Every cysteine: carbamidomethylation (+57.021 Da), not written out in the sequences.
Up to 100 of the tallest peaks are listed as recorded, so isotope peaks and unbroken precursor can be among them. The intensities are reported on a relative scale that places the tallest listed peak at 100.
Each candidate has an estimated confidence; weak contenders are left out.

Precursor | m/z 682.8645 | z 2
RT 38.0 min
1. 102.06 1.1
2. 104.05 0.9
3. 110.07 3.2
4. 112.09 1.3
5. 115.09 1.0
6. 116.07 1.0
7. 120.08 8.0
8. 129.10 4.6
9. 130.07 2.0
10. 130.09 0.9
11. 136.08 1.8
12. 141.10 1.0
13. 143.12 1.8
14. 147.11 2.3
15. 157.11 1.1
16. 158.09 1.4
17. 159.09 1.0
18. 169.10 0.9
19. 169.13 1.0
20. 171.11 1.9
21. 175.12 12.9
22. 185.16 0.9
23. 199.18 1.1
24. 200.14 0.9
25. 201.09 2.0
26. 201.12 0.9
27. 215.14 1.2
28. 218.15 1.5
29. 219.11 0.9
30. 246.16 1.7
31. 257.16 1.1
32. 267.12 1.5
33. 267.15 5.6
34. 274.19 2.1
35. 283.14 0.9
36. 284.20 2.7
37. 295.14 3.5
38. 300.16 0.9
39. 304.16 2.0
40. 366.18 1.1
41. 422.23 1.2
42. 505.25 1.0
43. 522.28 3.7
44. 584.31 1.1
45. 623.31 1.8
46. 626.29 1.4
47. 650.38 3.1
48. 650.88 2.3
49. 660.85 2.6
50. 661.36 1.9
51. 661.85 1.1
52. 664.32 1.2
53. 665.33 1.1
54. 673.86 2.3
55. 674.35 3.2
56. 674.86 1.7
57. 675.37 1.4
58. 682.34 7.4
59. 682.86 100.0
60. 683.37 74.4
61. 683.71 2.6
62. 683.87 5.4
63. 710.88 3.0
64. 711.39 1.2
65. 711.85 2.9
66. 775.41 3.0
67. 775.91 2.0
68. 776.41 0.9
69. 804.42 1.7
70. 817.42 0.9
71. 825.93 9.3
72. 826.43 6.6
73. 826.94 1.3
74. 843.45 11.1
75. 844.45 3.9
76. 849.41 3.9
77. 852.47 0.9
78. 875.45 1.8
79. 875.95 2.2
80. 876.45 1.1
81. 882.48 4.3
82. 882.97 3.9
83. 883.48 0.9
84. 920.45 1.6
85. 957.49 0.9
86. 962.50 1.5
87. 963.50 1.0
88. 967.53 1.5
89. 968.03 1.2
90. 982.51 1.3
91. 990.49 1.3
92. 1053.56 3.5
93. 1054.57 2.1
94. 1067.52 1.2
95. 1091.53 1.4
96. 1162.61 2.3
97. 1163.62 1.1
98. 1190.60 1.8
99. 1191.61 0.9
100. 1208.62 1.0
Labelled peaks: [(112.09, "Imm-R-NH3"), (120.08, "Imm-F"), (157.11, "y1-H2O"), (158.09, "y1-NH3"), (159.09, "Imm-W"), (175.12, "y1"), (257.16, "y2-NH3"), (267.15, "a2"), (274.19, "y2"), (283.14, "int(PGQ)"), (295.14, "b2"), (366.18, "b3"), (422.23, "y7^2"), (505.25, "b4-NH3"), (522.28, "b4"), (673.86, "parent-H2O^2"), (674.35, "parent-NH3^2"), (674.86, "parent-NH3^2 13C"), (682.86, "parent^2"), (683.37, "parent^2 13C"), (683.87, "parent^2 13C2"), (804.42, "b7"), (843.45, "y7"), (844.45, "y7 13C"), (962.50, "a8"), (963.50, "a8 13C"), (982.51, "y8-NH3"), (990.49, "b8"), (1053.56, "y9-NH3"), (1054.57, "y9-NH3 13C"), (1091.53, "b9"), (1162.61, "a10"), (1163.62, "a10 13C"), (1190.60, "b10"), (1191.61, "b10 13C")]
Candidate sequences:
  FFARPGQWTVR (firm)
Monoisotopic mass: 1363.7149 Da
Intensity explained: 67%
Bond coverage: 7 of 10
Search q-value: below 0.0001
Protein: DUF1416 domain-containing protein (FRAAL0944, Q0RS55)
Position in protein: 61-71
Taxon: Frankia alni
Precursor neutral mass: 1363.714 Da
Stretches of unproven order: P5-Q7

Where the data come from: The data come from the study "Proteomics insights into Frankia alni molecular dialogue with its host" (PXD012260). Organism of origin: Frankia alni ACN14a. Sample details: strain: ACN14a. The protease here was trypsin. Instrument used: Q Exactive.